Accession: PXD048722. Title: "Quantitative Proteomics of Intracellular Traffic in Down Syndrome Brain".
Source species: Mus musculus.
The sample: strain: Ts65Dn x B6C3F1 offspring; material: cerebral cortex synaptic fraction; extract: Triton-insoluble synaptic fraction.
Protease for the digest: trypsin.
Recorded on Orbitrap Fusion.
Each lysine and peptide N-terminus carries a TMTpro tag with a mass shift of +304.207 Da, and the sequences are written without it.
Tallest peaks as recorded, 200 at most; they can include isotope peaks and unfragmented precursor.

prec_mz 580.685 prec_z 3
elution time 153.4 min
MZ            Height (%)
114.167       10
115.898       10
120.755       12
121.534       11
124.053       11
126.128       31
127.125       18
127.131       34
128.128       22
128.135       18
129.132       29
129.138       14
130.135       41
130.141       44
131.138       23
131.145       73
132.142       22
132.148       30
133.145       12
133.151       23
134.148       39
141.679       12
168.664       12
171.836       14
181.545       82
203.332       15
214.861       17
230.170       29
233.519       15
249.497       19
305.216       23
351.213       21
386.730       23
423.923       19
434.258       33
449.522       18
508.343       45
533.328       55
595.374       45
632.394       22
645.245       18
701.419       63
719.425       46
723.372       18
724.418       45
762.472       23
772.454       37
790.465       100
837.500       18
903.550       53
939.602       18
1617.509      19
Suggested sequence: EVVSAIIESGK
Match confidence: 99%
Modified residues: only the fixed ones; Formula: C65[13C]14H136N14[15N]4O24; Monoisotopic mass: 1739.0326 Da; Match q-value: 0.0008; Source protein: LanC-like protein 2 (Lancl2, Q9JJK2); Position in protein: 226-236; Species: Mus musculus; Order taken from the database: G10-K11
Peak identities: 126.128 -> tag reporter, 127.125 -> tag reporter, 127.131 -> tag reporter, 128.128 -> tag reporter, 128.135 -> tag reporter, 129.132 -> tag reporter, 129.138 -> tag reporter, 130.135 -> tag reporter, 130.141 -> tag reporter, 131.138 -> tag reporter, 131.145 -> tag reporter, 132.142 -> tag reporter, 132.148 -> tag reporter, 133.145 -> tag reporter, 133.151 -> tag reporter, 134.148 -> tag reporter, 305.216 -> cleaved tag, 434.258 -> b1, 508.343 -> y2, 533.328 -> b2, 595.374 -> y3, 632.394 -> b3, 701.419 -> b4-H2O, 719.425 -> b4, 724.418 -> y4, 762.472 -> a5, 772.454 -> b5-H2O, 790.465 -> b5, 837.500 -> y5, 903.550 -> b6